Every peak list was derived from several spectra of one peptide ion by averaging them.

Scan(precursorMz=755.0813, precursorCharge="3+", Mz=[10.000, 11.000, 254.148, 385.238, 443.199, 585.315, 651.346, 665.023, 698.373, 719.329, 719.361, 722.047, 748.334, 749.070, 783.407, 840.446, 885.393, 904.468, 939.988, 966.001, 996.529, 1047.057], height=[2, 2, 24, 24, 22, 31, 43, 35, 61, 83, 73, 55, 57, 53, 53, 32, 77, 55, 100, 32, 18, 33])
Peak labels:
mz,ion
748.33,y(7)
885.39,y(8)
443.20,y(8)^2
719.36,y(14)^2
783.41,y(15)^2
904.47,y(17)^2
939.99,y(18)^2
996.53,y(19)^2
1047.06,y(20)^2
698.37,y(20)^3
722.05,y(21)^3
385.24,b(4)
585.32,b(6)
966.00,b(19)^2
254.15,b(3)-H2O
749.07,precursor-H2O^3
Peptide candidates:
* VATIAELKPGVLSVHEGNDVSK, probability 90%
Elemental formula: C99H167N27O33
Matched intensity: 80%
Order not shown by the fragments: P9-V14, E16-D19, V20-K22

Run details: The sample originates from Zea mays. Spectra were acquired by CID fragmentation.